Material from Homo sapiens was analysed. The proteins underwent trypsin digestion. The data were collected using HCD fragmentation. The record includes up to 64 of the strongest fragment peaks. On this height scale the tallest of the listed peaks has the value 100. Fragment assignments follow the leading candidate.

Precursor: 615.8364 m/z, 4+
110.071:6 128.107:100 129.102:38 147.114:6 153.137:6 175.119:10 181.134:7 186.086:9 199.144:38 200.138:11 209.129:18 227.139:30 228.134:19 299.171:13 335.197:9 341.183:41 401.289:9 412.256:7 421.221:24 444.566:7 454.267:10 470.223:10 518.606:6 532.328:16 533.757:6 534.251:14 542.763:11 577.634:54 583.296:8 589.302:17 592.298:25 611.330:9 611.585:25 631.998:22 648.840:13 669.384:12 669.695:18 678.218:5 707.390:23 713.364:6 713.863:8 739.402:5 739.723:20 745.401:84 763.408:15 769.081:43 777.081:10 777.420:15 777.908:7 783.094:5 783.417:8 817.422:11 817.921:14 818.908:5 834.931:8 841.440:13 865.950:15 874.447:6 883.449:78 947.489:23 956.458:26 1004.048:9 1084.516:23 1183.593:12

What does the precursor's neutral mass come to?
Taking the proton mass 1.00728 off the m/z and then multiplying by 4 gives 2459.316 Da.

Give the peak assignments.
128.11,a1
745.40,y19^3
883.45,y15^2
769.08,y20^3
341.18,b3
199.14,a2
227.14,b2
956.46,y8
611.59,p-NH3^4
592.30,y10^2
421.22,y7^2
947.49,y16^2
1084.52,y9
707.39,y18^3
632.00,y16^3
228.13,NL internal
669.70,y17^3
209.13,b2-H2O
589.30,y15^3
532.33,y4
777.42,y13^2
534.25,y9-NH3^2
299.17,ANL internal
841.44,y7
648.84,y11^2
669.38,y5
1183.59,y10
200.14,NL-CO internal
542.76,y9^2
175.12,y1
470.22,y8-NH3^2
454.27,b4
401.29,y3
335.20,y5^2
1004.05,y17^2
186.09,AN internal
611.33,p-H2O^4
713.86,y12^2 isotope
834.93,y14^2
583.30,y10-H2O^2
412.26,ANLL internal
110.07,imm. H
713.36,y12^2
518.61,y13^3
533.76,y9-H2O^2
874.45,y15-H2O^2

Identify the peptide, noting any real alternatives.
[Acetyl]-IANLLKPDKEIVQDGDHMIIR, 0.99

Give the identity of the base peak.
m/z 128.107 is a1: the first residue (I), charge 1+, minus CO.

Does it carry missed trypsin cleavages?
The count is 1, after K9.

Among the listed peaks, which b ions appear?
b2, b3 and b4.